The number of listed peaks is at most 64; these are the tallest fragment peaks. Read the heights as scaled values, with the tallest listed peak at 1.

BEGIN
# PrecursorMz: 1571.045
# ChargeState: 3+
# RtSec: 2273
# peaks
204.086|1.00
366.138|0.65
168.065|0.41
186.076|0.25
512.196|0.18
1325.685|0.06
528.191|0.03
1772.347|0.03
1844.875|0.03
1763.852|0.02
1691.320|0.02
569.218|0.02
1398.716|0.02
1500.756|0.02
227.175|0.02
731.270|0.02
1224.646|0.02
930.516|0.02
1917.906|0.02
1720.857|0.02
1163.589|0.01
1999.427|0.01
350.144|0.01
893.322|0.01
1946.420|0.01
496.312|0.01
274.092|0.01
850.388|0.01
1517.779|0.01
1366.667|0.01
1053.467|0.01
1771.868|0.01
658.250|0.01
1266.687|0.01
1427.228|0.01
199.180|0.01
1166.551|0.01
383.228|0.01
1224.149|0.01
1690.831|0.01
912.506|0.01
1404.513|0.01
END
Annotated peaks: nothing assigned
Top hit: none found
Neutral mass: 4710.113 Da

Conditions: Proteolytic enzyme: trypsin. Precursor fragmentation: HCD.